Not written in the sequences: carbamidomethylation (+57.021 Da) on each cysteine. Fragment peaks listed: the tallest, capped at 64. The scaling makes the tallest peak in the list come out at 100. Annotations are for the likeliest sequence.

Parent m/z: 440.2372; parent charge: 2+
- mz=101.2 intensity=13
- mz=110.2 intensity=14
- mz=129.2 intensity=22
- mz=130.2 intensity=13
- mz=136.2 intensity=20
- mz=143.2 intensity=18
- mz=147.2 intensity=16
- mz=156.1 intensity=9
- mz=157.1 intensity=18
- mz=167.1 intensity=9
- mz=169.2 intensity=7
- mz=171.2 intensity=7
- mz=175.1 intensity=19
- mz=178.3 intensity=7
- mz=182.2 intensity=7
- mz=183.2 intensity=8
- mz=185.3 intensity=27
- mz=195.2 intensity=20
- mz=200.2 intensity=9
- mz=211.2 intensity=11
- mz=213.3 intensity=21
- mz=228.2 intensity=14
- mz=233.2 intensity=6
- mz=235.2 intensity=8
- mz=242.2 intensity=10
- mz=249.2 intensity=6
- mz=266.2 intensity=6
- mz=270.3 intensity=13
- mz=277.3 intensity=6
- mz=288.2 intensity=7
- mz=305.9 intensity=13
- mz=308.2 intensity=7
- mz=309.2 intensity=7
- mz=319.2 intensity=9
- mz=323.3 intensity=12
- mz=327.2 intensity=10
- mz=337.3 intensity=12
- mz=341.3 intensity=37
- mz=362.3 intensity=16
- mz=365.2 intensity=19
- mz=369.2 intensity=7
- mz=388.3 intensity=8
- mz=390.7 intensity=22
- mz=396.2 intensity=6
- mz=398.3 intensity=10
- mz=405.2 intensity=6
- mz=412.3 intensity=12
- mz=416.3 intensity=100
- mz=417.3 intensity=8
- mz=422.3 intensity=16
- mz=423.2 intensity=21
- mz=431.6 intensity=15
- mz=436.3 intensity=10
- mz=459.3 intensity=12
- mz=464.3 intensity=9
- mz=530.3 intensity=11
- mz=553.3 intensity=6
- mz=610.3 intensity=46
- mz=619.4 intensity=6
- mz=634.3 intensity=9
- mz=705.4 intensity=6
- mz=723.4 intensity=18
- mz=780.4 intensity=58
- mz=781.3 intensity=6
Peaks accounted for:
147.2: y(1)
319.2: y(3)
416.3: y(4)
553.3: y(5)
277.3: y(5)²⁺
610.3: y(6)
305.9: y(6)²⁺
723.4: y(7)
362.3: y(7)²⁺
780.4: y(8)
390.7: y(8)²⁺
157.1: b(2)
270.3: b(3)
327.2: b(4)
464.3: b(5)
398.3: y(4)-H2O
242.2: a(3)
436.3: a(5)
129.2: a(2) or y(1)-H2O
110.2: imm H
417.3: y(4) isotope
781.3: y(8) isotope
Suggested sequence: VGIGHPGDK
Posterior probability: 0.99
Calculated monoisotopic mass: 878.4610 Da; Mass error: -1.3 ppm; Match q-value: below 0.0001; Neutral mass: 878.460 Da

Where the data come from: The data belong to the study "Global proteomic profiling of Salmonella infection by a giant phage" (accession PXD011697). The analysed material came from Salmonella phage SPN3US. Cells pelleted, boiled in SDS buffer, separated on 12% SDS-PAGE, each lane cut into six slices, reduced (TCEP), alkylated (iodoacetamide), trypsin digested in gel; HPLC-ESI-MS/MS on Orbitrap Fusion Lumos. Recorded for this sample: material: cells; medium: M9CA medium with glucose. Cleavage enzyme: trypsin. Mass spectrometer used: Orbitrap Fusion Lumos. Fragments were measured at unit resolution, so match them within 0.5 m/z.